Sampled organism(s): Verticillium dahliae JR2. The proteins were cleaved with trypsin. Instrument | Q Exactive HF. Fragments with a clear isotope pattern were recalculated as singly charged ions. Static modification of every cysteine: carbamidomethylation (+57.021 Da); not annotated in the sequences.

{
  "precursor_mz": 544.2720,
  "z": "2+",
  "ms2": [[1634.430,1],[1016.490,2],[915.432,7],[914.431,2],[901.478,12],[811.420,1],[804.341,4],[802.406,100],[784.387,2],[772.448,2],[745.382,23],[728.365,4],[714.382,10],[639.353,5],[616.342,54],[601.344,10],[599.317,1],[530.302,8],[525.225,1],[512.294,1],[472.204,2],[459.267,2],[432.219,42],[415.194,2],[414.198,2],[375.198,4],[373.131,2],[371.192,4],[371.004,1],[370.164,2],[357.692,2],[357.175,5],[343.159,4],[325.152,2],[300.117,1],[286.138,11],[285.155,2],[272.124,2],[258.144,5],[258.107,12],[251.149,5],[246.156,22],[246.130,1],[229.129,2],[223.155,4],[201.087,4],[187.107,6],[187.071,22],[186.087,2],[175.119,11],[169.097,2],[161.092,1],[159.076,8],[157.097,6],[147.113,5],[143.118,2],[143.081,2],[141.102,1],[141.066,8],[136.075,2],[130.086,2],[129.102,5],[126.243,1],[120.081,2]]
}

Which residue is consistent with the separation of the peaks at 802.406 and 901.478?
The gap amounts to 99.072; the matching residue is valine (V) at residue mass 99.068.

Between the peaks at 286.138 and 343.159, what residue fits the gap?
The residue matching the gap of 57.021 is glycine (G), residue mass 57.021.

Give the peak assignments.
175.119 y1 +R
246.156 y2 +A
375.198 y3 +E
432.219 y4 +G
616.342 y6 +AL
745.382 y7 +E
802.406 y8 +G
901.478 y9 +V
1016.490 y10 +D
187.071 b2 +AD
286.138 b3 +V
343.159 b4 +G
472.204 b5 +E
229.129 y2-NH3
415.194 y4-NH3
599.317 y6-NH3
728.365 y7-NH3
784.387 y8-H2O
325.152 b4-H2O
525.225 b6-H2O
159.076 a2
258.144 a3
129.102 int. VG-CO
157.097 int. VG
201.087 int. EA
258.107 int. GEA
272.124 int. DVG
357.175 int. VGEA
371.192 int. GEAL

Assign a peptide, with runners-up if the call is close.
ADVGEALGEAR
Match probability: 0.99
Could also be: none

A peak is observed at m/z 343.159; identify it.
The peak at m/z 343.159 is the ion b4, which here means the first 4 residues (ADVG), charge 1+.

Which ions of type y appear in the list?
y1, y2, y3, y4, y6, y7, y8, y9 and y10.

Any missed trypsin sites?
None present.